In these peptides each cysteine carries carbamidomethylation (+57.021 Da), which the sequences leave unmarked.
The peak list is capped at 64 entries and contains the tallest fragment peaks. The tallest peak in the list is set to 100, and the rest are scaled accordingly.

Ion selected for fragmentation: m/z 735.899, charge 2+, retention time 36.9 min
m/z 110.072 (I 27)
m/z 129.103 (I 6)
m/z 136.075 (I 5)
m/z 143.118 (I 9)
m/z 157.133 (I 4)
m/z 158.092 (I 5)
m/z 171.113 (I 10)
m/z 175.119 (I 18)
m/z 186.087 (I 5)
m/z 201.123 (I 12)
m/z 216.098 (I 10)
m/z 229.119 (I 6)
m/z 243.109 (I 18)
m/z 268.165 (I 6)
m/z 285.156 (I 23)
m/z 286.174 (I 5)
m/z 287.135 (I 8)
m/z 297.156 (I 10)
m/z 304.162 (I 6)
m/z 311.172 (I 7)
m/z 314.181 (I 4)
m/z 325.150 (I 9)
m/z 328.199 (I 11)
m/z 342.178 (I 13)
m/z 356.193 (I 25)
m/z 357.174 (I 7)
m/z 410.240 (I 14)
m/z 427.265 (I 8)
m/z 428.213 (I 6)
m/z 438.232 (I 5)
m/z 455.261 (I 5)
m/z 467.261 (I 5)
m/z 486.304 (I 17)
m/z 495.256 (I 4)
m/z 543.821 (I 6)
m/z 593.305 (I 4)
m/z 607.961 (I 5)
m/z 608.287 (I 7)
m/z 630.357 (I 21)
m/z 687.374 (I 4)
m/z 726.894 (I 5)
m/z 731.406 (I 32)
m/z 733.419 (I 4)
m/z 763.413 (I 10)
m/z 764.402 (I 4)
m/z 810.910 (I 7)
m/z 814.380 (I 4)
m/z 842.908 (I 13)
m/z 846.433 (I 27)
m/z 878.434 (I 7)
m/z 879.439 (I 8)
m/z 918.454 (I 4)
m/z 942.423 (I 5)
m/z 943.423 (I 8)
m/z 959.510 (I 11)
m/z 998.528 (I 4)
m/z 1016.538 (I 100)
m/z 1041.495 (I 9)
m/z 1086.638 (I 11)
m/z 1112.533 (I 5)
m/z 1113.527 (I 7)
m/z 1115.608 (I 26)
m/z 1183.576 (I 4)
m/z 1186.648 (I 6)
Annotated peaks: a2 (143.118), y1-17 (158.092), b2 (171.113), y1 (175.119), int. NA (186.087), int. TV (201.123), int. LD (229.119), int. GNA (243.109), b3 (285.156), a4 (328.199), int. GNAV (342.178), b4 (356.193), int. TPAS (357.174), a5 (427.265), b5-17 (438.232), b5 (455.261), b6-17 (495.256), y6 (630.357), precursor-18^2 (726.894), y7 (731.406), y8 (846.433), y9 (959.510), y10-18 (998.528), y10 (1016.538), y11 (1115.608), y12 (1186.648)
Top candidate: IGNAVGLDTPASTVR (very strong)
Formula: C62H107N19O22
Intensity explained: 59%
Bond coverage: 9 of 14
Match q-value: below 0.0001

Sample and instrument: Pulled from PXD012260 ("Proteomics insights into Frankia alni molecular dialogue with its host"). Source organism: Frankia alni ACN14a. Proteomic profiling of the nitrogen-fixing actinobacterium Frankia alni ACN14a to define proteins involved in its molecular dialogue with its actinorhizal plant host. Proteins briefly run into SDS-PAGE, excised as a single band, trypsin-digested; peptides analysed by nanoLC-MS/MS on a Q Exactive HF. Experimental condition: strain: ACN14a. Cleavage enzyme: trypsin.